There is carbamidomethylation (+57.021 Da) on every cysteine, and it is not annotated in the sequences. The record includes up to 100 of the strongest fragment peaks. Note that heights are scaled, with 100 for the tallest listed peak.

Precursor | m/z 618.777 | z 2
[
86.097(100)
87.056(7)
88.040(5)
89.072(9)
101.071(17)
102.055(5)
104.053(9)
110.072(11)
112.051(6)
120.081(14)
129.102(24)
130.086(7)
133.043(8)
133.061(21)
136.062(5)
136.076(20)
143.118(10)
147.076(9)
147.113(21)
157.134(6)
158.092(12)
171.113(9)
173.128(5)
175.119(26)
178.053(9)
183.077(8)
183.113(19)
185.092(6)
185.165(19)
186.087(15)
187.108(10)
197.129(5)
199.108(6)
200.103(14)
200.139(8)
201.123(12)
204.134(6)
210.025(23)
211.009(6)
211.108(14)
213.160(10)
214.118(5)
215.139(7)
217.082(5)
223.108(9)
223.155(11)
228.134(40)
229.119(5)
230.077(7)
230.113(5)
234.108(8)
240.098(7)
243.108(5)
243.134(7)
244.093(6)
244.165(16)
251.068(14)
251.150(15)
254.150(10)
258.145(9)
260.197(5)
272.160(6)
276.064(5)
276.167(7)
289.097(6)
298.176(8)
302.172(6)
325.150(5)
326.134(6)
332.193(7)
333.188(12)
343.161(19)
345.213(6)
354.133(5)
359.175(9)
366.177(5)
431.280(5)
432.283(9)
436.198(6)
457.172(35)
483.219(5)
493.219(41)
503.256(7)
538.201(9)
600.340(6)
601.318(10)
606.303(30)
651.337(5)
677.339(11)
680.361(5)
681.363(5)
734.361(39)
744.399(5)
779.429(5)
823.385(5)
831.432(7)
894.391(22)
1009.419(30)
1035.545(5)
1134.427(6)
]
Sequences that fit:
1) LNDCGALGCTR	99%
Source protein: Uncharacterized protein (PLOB_00012488, A0ABN8NEU8) | Protein positions: 478-488 | Measured neutral mass: 1235.539 Da | Order not fixed by the main ion series: L1-N2
Peak assignments:
mz,ion
86.10,L/I immonium
87.06,N immonium
88.04,D immonium
133.04,C(cam) immonium
158.09,y1-NH3
175.12,y1
200.14,a2
211.11,b2-NH3
228.13,b2
276.17,y2
289.10,internal CGA
325.15,b3-H2O
326.13,b3-NH3
343.16,b3
359.18,y7-NH3²⁺
436.20,y3
493.22,y4
606.30,y5
677.34,y6
734.36,y7
894.39,y8
1009.42,y9

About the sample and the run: The sample comes from Porites lobata. Coral host S9 fraction in 6 M urea, centrifuged to remove zooxanthellae; reduced, alkylated, trypsin-digested; nanoLC C18 (5-35% acetonitrile, 90 min) on Q Exactive, top-20 DDA, triplicate injections, QC every 5th injection. For digestion, trypsin was used. Spectra were acquired by HCD fragmentation; the instrument was Q Exactive.